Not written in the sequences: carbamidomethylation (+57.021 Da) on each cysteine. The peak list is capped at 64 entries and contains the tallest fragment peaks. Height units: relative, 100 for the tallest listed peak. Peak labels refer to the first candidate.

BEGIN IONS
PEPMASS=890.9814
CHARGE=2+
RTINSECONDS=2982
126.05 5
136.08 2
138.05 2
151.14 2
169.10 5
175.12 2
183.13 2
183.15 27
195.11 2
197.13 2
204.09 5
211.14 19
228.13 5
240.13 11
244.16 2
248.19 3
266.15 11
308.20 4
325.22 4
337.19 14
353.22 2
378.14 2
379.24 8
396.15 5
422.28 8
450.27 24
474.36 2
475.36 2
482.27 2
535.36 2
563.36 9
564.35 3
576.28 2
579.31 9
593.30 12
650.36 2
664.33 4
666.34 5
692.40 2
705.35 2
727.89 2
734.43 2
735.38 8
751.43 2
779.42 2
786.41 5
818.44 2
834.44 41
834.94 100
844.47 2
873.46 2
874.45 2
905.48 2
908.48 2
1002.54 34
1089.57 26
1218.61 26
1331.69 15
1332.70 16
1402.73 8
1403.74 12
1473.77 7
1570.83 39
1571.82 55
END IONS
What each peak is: {"y1": 175.12, "y5": 593.30, "y6": 664.33, "y7": 735.38, "y8": 834.44, "y9": 905.48, "y10": 1002.54, "y11": 1089.57, "y12": 1218.61, "y13": 1331.69, "y13²⁺": 666.34, "y14": 1402.73, "y15": 1473.77, "y16": 1570.83, "b2": 211.14, "b3": 308.20, "b4": 379.24, "b5": 450.27, "b6": 563.36, "b7": 692.40, "b8": 779.42, "y5-NH3": 576.28, "a2": 183.15, "a5": 422.28, "a6": 535.36, "int PA": 169.10, "int PP": 195.11, "int PAA": 240.13, "int PPA": 266.15, "int PPAA": 337.19, "int PAAI": 353.22, "int PPAAIE": 579.31, "Imm-Y": 136.08, "y13 iso1": 1332.70, "y14 iso1": 1403.74, "y16 iso1": 1571.82}
Ranking:
#1 LPPAAIESPAVAAPAYSR: confident, 99%
Mods: none
Formula: C81H129N21O24
Calculated monoisotopic mass: 1779.9519 Da
Precursor mass error: -2.1 ppm
Explained intensity: 73%
Bond coverage: 13 of 17
From protein: Heat shock protein beta-1 (HSPB1, P04792)
Protein's organism: Homo sapiens
Observed mass: 1779.948 Da
Order not shown by the fragments: L1-P2, P14-S17

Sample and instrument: Derived from Homo sapiens. Recorded for this sample: strain: HCA2-hTert; material: primary fibroblasts; genotype: wild type; treatment: heavy SILAC labeling (13C6 Arg, 13C6 Lys); time: 4 days of labeling; medium: SILAC MEM with 15% dialyzed FBS; setting: confluent quiescent culture; fraction: 4. Fragmented by HCD.